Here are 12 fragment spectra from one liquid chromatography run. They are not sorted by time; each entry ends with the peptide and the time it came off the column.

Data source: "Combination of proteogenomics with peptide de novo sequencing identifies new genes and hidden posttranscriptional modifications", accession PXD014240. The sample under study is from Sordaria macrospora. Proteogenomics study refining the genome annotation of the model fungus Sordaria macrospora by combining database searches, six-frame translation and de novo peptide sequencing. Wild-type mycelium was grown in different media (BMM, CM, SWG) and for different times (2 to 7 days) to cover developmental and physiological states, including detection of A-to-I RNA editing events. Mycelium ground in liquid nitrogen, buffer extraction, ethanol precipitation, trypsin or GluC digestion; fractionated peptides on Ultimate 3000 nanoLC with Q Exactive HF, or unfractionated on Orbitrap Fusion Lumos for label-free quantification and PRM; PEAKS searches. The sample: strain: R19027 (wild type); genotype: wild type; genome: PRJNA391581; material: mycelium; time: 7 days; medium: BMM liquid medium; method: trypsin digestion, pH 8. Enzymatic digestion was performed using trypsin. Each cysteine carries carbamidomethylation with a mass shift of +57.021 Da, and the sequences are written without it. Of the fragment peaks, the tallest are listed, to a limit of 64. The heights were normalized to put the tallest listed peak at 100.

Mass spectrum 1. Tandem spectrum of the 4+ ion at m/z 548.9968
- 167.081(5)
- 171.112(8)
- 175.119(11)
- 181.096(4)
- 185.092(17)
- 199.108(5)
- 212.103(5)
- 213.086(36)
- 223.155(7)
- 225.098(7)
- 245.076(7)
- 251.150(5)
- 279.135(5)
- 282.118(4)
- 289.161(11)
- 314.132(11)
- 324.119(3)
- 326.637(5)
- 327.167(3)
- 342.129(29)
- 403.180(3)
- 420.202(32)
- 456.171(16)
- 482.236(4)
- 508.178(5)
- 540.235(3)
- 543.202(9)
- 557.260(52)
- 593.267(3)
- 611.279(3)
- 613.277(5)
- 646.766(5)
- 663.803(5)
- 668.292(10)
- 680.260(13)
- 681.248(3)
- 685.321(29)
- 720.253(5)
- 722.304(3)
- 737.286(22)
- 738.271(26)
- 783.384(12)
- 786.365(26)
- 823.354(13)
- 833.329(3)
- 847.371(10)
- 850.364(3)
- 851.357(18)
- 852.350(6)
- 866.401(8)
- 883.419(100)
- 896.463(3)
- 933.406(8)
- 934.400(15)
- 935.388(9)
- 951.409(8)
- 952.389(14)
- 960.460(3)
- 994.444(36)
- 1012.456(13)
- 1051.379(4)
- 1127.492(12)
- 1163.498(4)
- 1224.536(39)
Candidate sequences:
#1 QTEDSHGLTPDEPTQHMNR (confidence 99%)
Identified fragments: {"GL internal": 171.112, "y1": 175.119, "TP-H2O internal": 181.096, "TP internal": 199.108, "b2-H2O": 212.103, "b2-NH3": 213.086, "SH internal": 225.098, "ED internal": 245.076, "y4^2+": 279.135, "SHG internal": 282.118, "y2": 289.161, "TPD internal": 314.132, "PTQ internal": 327.167, "b3-NH3": 342.129, "y3-NH3": 403.180, "y3": 420.202, "b4-H2O": 456.171, "y4-NH3": 540.235, "b5-H2O": 543.202, "y4": 557.260, "b12-H2O^2+": 646.766, "y5-NH3": 668.292, "b6-H2O": 680.260, "b6-NH3": 681.248, "y5": 685.321, "b7-H2O": 737.286, "b7-NH3": 738.271, "y6": 786.365, "b8-H2O": 850.364, "b8-NH3": 851.357, "y7-NH3": 866.401, "y7": 883.419, "b9-H2O": 951.409, "b9-NH3": 952.389, "y8-H2O": 994.444, "y8": 1012.456, "y9": 1127.492, "b11-H2O": 1163.498, "y10": 1224.536}
RT: 16.2 min

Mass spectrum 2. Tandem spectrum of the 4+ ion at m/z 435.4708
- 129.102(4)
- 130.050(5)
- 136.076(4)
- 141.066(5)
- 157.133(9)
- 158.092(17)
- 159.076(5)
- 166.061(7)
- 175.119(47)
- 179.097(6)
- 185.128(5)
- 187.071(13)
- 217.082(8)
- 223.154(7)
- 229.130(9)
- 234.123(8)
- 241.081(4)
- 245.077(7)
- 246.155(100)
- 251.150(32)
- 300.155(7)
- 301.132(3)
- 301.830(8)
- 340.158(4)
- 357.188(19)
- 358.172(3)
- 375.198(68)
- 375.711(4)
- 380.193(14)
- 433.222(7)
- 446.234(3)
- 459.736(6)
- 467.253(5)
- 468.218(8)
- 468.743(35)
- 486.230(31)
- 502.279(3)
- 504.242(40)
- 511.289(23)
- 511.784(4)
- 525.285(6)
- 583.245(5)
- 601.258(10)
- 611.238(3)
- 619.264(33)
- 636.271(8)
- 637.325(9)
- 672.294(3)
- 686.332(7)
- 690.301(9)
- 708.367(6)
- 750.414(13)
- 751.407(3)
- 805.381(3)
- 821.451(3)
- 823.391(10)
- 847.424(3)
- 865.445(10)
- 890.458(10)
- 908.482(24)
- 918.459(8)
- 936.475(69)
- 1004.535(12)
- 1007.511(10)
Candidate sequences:
#1 LHEKELDAIADEEAR (confidence 99%)
Identified fragments: {"AI-CO internal": 157.133, "y1-NH3": 158.092, "DA-CO internal": 159.076, "y1": 175.119, "y3-H2O^2+": 179.097, "AI internal": 185.128, "DA internal": 187.071, "DE-CO internal": 217.082, "a2": 223.154, "y2-NH3": 229.130, "DE internal": 245.077, "y2": 246.155, "b2": 251.150, "LDA internal": 300.155, "y5-H2O^2+": 301.132, "y3-H2O": 357.188, "y3-NH3": 358.172, "y3": 375.198, "b6^2+": 375.711, "b3": 380.193, "b7^2+": 433.222, "b8-H2O^2+": 459.736, "b8^2+": 468.743, "y4-H2O": 486.230, "y4": 504.242, "b9^2+": 525.285, "y5-H2O": 601.258, "y5": 619.264, "b5": 637.325, "y6-H2O": 672.294, "y6": 690.301, "b6": 750.414, "b7-H2O": 847.424, "b7": 865.445, "a8": 908.482, "b8-H2O": 918.459, "b8": 936.475}
RT: 28.0 min

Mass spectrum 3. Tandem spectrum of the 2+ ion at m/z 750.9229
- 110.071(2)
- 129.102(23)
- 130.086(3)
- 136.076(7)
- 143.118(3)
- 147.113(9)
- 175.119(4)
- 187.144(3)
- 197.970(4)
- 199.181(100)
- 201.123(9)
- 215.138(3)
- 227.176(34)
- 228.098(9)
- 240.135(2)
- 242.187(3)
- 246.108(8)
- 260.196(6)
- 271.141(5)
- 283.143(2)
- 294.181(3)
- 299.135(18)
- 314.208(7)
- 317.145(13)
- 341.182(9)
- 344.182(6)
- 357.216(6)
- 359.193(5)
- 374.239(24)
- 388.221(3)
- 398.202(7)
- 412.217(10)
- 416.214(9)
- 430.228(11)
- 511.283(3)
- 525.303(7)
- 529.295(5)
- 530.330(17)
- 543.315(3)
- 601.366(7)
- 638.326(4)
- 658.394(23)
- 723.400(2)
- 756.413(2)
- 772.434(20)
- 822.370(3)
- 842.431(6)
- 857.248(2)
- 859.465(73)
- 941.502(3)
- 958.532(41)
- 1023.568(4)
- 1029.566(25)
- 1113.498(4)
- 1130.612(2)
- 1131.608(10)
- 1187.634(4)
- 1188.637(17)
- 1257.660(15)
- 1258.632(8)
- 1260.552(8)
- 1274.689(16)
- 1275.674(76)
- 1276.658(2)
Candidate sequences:
#1 IISGTAVSNGAGVNLK (confidence 99%)
Identified fragments: {"y1-H2O": 129.102, "y1-NH3": 130.086, "y1": 147.113, "a2": 199.181, "IS internal": 201.123, "b2": 227.176, "SGT-H2O internal": 228.098, "y2-H2O": 242.187, "SGT internal": 246.108, "y2": 260.196, "GVN internal": 271.141, "b3": 314.208, "SGTA internal": 317.145, "y3-NH3": 357.216, "ISGT internal": 359.193, "y3": 374.239, "y9^2+": 430.228, "b6-H2O": 525.303, "y5": 530.330, "b6": 543.315, "y6": 601.366, "y7": 658.394, "y8": 772.434, "y9-NH3": 842.431, "y9": 859.465, "y10-NH3": 941.502, "y10": 958.532, "y11": 1029.566, "y12": 1130.612, "y13": 1187.634, "y14-NH3": 1257.660, "y14": 1274.689}
RT: 38.5 min

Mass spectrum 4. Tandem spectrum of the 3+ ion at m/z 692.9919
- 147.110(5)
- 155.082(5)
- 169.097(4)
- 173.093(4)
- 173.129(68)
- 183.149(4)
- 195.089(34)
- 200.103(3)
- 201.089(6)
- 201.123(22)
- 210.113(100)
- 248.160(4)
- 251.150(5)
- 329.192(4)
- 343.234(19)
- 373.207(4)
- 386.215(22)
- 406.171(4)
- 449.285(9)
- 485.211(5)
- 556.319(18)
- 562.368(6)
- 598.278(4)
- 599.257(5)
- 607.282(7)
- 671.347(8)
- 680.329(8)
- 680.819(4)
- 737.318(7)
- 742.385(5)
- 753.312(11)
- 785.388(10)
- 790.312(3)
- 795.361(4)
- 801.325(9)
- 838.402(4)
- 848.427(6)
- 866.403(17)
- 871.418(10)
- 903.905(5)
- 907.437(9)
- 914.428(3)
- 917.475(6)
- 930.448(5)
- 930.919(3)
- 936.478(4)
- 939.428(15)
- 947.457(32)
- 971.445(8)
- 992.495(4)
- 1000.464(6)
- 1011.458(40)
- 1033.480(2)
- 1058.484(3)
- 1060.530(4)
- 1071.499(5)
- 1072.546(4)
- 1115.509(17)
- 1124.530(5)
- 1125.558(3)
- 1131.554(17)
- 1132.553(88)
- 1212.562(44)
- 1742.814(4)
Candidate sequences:
#1 AQNQYLFPGSGENDGIGPGR (confidence 90%)
Identified fragments: {"b2": 200.103, "y3": 329.192, "y4": 386.215, "NQY internal": 406.171, "y6": 556.319, "y13-NH3^2+": 598.278, "y7": 671.347, "y14^2+": 680.329, "y8": 785.388, "y9": 914.428, "y18-H2O^2+": 930.448, "y18-NH3^2+": 930.919, "y18^2+": 939.428, "y10": 971.445, "y11": 1058.484, "y12": 1115.509, "y13": 1212.562}
RT: 53.5 min

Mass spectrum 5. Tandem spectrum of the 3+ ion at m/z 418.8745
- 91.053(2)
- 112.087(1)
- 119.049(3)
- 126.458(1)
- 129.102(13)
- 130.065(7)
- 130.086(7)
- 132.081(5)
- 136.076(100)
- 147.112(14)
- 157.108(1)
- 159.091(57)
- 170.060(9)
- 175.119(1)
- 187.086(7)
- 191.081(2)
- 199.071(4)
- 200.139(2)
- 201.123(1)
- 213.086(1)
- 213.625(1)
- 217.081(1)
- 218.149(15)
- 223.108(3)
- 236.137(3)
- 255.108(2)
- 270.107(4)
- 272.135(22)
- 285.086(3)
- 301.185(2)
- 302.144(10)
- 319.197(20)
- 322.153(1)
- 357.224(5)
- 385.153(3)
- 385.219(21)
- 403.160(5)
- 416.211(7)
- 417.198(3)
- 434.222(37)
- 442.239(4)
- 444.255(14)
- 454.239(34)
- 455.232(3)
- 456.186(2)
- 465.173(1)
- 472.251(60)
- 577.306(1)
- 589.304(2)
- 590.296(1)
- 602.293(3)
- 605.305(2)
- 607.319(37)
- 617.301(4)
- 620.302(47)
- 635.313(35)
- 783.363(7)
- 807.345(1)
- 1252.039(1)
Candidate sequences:
#1 RDLSYWDTAK (confidence 99%)
Identified fragments: {"imm. R-NH3": 112.087, "y1-H2O": 129.102, "y1-NH3": 130.086, "imm. Y": 136.076, "y1": 147.112, "imm. W": 159.091, "DT-H2O internal": 199.071, "y2-H2O": 200.139, "y2-NH3": 201.123, "DT internal": 217.081, "y2": 218.149, "b2-NH3": 255.108, "b2": 272.135, "y3-H2O": 301.185, "y5-NH3^2+": 302.144, "y3": 319.197, "a3": 357.224, "b3": 385.219, "WDT internal": 403.160, "y4-H2O": 416.211, "y4-NH3": 417.198, "y4": 434.222, "a4": 444.255, "b4-H2O": 454.239, "YWD internal": 465.173, "b4": 472.251, "y5-H2O": 602.293, "a5": 607.319, "b5-H2O": 617.301, "y5": 620.302, "b5": 635.313, "y6": 783.363}
RT: 26.1 min

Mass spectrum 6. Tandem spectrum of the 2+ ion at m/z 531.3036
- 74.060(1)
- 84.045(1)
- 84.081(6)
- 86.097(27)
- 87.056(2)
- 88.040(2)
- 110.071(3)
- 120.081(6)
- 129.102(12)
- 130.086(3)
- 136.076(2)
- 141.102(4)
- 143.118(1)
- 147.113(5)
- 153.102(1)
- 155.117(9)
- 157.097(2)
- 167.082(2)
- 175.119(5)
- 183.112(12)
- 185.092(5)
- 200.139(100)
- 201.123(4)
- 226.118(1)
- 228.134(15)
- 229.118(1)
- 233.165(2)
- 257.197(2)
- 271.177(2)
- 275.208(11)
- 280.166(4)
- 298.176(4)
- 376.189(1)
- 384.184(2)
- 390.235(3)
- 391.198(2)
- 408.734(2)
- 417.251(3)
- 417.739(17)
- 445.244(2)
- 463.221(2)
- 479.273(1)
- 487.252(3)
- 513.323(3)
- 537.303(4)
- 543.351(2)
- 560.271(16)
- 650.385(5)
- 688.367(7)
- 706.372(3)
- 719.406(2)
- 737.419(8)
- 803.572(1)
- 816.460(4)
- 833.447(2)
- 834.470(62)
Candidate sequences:
#1 NIPSLFDKK (confidence 99%)
Identified fragments: {"imm. K-NH3": 84.081, "imm. L/I": 86.097, "a1": 87.056, "imm. D": 88.040, "imm. F": 120.081, "y1-H2O": 129.102, "y1-NH3": 130.086, "y1": 147.113, "PS-CO internal": 157.097, "PS-H2O internal": 167.082, "SL-H2O internal": 183.112, "PS internal": 185.092, "a2": 200.139, "SL internal": 201.123, "b2": 228.134, "y2-H2O": 257.197, "y2": 275.208, "IPS-H2O internal": 280.166, "IPS internal": 298.176, "LFD internal": 376.189, "y3": 390.235, "FDK internal": 391.198, "y7-H2O^2+": 408.734, "y7^2+": 417.739, "PSLF internal": 445.244, "SLFD internal": 463.221, "y4": 537.303, "PSLFD internal": 560.271, "y5": 650.385, "PSLFDK internal": 688.367, "y6-H2O": 719.406, "y6": 737.419, "y7-H2O": 816.460, "y7": 834.470}
RT: 32.7 min

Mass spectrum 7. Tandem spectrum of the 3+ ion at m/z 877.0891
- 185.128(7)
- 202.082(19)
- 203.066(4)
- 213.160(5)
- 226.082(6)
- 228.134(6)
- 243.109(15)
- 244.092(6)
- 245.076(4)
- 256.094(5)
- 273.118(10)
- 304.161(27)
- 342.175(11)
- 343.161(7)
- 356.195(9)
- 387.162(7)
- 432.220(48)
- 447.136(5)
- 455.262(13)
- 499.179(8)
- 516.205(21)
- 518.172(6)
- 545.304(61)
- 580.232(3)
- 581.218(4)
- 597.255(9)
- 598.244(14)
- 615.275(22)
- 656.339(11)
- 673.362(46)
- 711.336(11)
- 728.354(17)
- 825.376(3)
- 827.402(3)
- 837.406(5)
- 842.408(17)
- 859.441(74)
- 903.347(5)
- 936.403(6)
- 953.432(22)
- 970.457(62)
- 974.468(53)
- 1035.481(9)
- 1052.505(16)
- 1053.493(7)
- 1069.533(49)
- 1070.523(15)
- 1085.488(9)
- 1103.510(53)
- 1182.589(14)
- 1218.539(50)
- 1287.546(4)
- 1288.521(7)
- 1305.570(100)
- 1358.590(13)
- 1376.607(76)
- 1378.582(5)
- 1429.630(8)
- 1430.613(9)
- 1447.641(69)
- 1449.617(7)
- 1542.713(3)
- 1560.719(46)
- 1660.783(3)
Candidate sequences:
#1 NSANEVINQVLAASDEDWQLQER (confidence 99%)
Identified fragments: {"LA internal": 185.128, "b2": 202.082, "SD internal": 203.066, "VI internal": 213.160, "NE-H2O internal": 226.082, "IN internal": 228.134, "NQ internal": 243.109, "NE internal": 244.092, "DE internal": 245.076, "b3-NH3": 256.094, "b3": 273.118, "y2": 304.161, "NQV internal": 342.175, "NEV internal": 343.161, "INQ internal": 356.195, "b4": 387.162, "y3": 432.220, "SDED internal": 447.136, "VINQ internal": 455.262, "b5-NH3": 499.179, "b5": 516.205, "y4": 545.304, "b6-NH3": 598.244, "b6": 615.275, "y5-NH3": 656.339, "y5": 673.362, "b7-NH3": 711.336, "b7": 728.354, "b8-NH3": 825.376, "y6": 859.441, "b9-NH3": 953.432, "b9": 970.457, "y7": 974.468, "b10-NH3": 1052.505, "b10": 1069.533, "y8": 1103.510, "y9": 1218.539, "y10": 1305.570, "y11-H2O": 1358.590, "y11": 1376.607, "y12-H2O": 1429.630, "y12-NH3": 1430.613, "y12": 1447.641, "y13-H2O": 1542.713, "y13": 1560.719}
RT: 85.6 min

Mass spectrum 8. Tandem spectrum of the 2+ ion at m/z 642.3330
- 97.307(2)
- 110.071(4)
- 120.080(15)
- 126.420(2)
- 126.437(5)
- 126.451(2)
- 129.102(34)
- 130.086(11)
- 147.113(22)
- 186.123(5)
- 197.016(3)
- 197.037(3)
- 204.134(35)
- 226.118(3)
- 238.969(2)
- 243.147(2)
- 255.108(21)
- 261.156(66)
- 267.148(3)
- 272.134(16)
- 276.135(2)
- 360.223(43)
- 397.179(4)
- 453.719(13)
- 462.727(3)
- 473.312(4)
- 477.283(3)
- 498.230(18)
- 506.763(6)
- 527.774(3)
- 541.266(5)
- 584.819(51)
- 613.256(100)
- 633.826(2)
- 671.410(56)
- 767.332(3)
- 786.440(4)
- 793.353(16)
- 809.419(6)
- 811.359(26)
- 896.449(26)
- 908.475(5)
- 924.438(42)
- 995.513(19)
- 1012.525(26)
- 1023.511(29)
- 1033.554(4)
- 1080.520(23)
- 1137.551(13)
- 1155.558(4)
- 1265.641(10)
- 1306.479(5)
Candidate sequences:
#1 DRPEDPTIVGGK (confidence 99%)
Identified fragments: {"y1-H2O": 129.102, "y1-NH3": 130.086, "y1": 147.113, "y2-H2O": 186.123, "y2": 204.134, "y3-H2O": 243.147, "b2-NH3": 255.108, "y3": 261.156, "b2": 272.134, "y4": 360.223, "b7-H2O^2+": 397.179, "b8-H2O^2+": 453.719, "b8^2+": 462.727, "y5": 473.312, "b4": 498.230, "y10^2+": 506.763, "y11^2+": 584.819, "b5": 613.256, "precursor-NH3^2+": 633.826, "y7": 671.410, "y8": 786.440, "b7-H2O": 793.353, "b7": 811.359, "a8": 896.449, "b8": 924.438, "y10-NH3": 995.513, "y10": 1012.525, "b9": 1023.511, "b10": 1080.520, "b11": 1137.551}
RT: 17.5 min

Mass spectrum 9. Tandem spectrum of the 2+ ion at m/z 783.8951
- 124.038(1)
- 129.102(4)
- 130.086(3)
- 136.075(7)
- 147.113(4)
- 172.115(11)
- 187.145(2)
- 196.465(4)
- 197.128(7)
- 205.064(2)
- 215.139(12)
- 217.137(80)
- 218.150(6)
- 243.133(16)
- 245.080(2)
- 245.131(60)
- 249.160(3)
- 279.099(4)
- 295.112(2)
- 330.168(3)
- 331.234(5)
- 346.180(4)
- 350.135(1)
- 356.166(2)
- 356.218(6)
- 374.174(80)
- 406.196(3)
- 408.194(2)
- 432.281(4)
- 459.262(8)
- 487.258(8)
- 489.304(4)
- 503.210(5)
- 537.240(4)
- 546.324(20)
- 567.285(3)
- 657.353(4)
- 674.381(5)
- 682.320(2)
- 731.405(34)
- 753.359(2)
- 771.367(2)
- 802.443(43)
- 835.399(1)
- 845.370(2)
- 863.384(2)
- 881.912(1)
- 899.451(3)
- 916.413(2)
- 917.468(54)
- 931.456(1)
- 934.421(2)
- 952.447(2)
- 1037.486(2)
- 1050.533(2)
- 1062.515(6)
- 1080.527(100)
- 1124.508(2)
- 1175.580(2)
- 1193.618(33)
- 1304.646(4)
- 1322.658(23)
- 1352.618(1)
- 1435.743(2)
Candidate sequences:
#1 MLEIYDAGQGGTLAK (confidence 99%)
Identified fragments: {"y1-H2O": 129.102, "y1-NH3": 130.086, "imm. Y": 136.075, "y1": 147.113, "TL-CO internal": 187.145, "TL-H2O internal": 197.128, "TL internal": 215.139, "a2": 217.137, "y2": 218.150, "LE internal": 243.133, "b2": 245.131, "YD internal": 279.099, "y3": 331.234, "a3": 346.180, "YDA internal": 350.135, "b3-H2O": 356.166, "LEI internal": 356.218, "b3": 374.174, "EIY internal": 406.196, "y4": 432.281, "a4": 459.262, "b4": 487.258, "y5": 489.304, "y6": 546.324, "y7-NH3": 657.353, "y7": 674.381, "y8": 731.405, "y9": 802.443, "y10-H2O": 899.451, "y10": 917.468, "y11-H2O": 1062.515, "y11": 1080.527, "y12": 1193.618, "y13-H2O": 1304.646, "y13": 1322.658, "y14": 1435.743}
RT: 52.4 min

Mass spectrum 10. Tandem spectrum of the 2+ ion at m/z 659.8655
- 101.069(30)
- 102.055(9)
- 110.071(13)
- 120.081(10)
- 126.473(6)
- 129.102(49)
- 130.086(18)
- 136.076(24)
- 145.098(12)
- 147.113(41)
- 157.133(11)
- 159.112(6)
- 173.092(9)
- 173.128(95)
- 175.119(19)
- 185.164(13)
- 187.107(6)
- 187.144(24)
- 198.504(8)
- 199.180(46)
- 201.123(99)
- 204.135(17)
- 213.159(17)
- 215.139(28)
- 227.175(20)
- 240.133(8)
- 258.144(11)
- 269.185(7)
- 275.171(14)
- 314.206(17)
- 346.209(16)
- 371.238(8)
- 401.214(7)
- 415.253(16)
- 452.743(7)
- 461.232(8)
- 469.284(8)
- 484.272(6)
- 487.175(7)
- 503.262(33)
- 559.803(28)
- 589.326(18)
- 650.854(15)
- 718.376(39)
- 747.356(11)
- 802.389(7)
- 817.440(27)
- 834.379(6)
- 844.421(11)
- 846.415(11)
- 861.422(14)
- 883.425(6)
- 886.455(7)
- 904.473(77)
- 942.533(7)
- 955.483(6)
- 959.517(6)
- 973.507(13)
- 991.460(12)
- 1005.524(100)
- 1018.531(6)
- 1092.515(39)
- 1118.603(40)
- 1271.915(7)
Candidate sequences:
#1 SLLTSVEKDAAGK (confidence 99%)
Identified fragments: {"imm. E": 102.055, "y1-H2O": 129.102, "y1-NH3": 130.086, "y1": 147.113, "a2": 173.128, "y2-NH3": 187.107, "LT-CO internal": 187.144, "LL-CO internal": 199.180, "b2": 201.123, "y2": 204.135, "LT internal": 215.139, "LL internal": 227.175, "y3-NH3": 258.144, "y3": 275.171, "b3": 314.206, "y4": 346.209, "b4": 415.253, "y9^2+": 452.743, "y5": 461.232, "b5-H2O": 484.272, "y10^2+": 503.262, "y11^2+": 559.803, "y6": 589.326, "precursor-H2O^2+": 650.854, "y7": 718.376, "y8": 817.440, "y9-H2O": 886.455, "y9": 904.473, "b9": 973.507, "y10": 1005.524, "y11": 1118.603}
RT: 33.9 min

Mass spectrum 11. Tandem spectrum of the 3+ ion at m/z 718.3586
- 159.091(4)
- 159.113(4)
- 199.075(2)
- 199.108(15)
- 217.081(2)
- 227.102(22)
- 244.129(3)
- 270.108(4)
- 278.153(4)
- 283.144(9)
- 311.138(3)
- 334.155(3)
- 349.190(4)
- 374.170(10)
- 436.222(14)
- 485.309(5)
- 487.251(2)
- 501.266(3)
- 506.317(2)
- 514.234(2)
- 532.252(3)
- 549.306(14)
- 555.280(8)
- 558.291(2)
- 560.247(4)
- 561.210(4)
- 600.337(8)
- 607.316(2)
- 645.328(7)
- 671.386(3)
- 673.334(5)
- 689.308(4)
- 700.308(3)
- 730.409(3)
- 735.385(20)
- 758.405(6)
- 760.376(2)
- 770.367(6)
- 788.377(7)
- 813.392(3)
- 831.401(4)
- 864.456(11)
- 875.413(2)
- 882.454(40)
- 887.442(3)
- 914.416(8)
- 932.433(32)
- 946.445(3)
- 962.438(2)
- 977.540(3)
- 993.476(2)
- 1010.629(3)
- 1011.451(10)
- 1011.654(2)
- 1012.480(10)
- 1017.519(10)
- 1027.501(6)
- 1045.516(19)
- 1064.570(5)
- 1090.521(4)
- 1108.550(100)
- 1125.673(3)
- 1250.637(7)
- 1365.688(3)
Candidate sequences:
#1 ASESADKVSGIPEFWLSAMK (confidence 99%)
Identified fragments: {"imm. W": 159.091, "PE-CO internal": 199.108, "SE internal": 217.081, "PE internal": 227.102, "DK internal": 244.129, "b3-H2O": 270.108, "y2": 278.153, "FW internal": 334.155, "y3": 349.190, "PEF internal": 374.170, "y4": 436.222, "y5": 549.306, "PEFW internal": 560.247, "b6": 561.210, "PEFWL internal": 673.334, "b7": 689.308, "y6": 735.385, "b8-H2O": 770.367, "b8": 788.377, "b9": 875.413, "y7": 882.454, "b10-H2O": 914.416, "b10": 932.433, "a11": 1017.519, "b11-H2O": 1027.501, "b11": 1045.516, "y9": 1108.550, "y12": 1365.688}
RT: 75.6 min

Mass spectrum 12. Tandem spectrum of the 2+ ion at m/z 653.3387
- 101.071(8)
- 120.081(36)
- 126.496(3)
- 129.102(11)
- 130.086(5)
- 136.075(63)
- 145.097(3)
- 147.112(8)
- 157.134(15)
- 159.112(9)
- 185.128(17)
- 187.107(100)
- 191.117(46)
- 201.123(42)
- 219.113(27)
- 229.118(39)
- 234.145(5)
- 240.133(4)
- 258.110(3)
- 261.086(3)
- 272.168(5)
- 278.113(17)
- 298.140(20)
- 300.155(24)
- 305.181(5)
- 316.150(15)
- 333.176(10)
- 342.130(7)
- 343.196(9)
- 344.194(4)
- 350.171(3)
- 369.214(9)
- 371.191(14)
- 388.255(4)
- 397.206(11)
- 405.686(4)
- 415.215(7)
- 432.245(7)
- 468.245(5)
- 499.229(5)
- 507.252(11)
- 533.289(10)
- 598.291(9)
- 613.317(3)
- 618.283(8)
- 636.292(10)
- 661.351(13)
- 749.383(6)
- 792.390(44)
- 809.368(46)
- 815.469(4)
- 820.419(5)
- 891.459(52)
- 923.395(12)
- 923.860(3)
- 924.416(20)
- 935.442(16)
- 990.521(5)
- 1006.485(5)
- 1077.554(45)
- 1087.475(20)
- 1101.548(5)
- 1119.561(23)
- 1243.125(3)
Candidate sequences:
#1 VESVVMQTVGEK (confidence 99%)
Identified fragments: {"imm. Q": 101.071, "y1-H2O": 129.102, "y1-NH3": 130.086, "y1": 147.112, "a2": 201.123, "b2": 229.118, "b3-H2O": 298.140, "b3": 316.150, "y3": 333.176, "b4-H2O": 397.206, "b4": 415.215, "y4": 432.245, "y5": 533.289, "y6": 661.351, "y7": 792.390, "y8": 891.459, "y9": 990.521, "y10": 1077.554}
RT: 34.1 min